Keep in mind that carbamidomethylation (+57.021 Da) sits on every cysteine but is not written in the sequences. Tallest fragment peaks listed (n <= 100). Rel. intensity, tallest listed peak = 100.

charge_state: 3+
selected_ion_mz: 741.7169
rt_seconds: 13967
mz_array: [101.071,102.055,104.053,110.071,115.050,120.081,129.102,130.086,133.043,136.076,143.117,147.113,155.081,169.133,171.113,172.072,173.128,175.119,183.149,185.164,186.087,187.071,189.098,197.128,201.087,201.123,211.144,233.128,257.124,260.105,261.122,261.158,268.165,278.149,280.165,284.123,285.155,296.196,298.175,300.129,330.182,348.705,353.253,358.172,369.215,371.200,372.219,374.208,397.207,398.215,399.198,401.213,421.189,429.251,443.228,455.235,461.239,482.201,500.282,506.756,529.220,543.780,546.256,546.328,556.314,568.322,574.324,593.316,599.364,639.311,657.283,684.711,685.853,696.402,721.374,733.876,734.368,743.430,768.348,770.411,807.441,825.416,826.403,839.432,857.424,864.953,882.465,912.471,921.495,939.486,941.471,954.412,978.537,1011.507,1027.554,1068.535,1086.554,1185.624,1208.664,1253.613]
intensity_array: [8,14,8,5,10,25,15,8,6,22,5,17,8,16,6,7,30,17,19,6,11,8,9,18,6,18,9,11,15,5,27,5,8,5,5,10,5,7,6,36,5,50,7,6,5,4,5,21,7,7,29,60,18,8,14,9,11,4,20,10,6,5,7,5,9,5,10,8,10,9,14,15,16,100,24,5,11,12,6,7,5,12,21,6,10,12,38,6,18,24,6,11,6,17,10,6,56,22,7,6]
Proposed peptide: SLPYLPADIGNAEGEPVVPER (firm)
Modifications: none
Molecular formula: C99H155N25O33
Protein: Ganglioside-induced differentiation-associated protein 2 (GDAP2, Q9NXN4)
Protein positions: 233-253
Protein's organism: Homo sapiens
Order not shown by the fragments: S1-L2, P6-I9, N11-A12, G14-E15, P16-V17, P19-E20
Matched peaks: 696.402 = y6, 401.213 = y3, 348.705 = y6²⁺, 882.465 = y8, 173.128 = a2, 136.076 = immonium Y, 374.208 = internal LPY, 500.282 = y4, 201.123 = b2, 175.119 = y1, 1011.507 = y9, 443.228 = b4-H2O, 102.055 = immonium E, 825.416 = y16²⁺, 461.239 = b4, 1027.554 = b10, 284.123 = internal PAD, 574.324 = b5, 556.314 = b5-H2O, 296.196 = internal PVV, 397.207 = internal LPAD, 839.432 = b8-H2O, 298.175 = b3, 1253.613 = y12, 280.165 = b3-H2O, 546.328 = a5, 285.155 = internal IGN, 807.441 = y7-H2O

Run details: Source organism: Homo sapiens. The sample: material: primary fallopian tube epithelial cells. The proteins had been digested by trypsin. For these spectra the fragmentation method was HCD.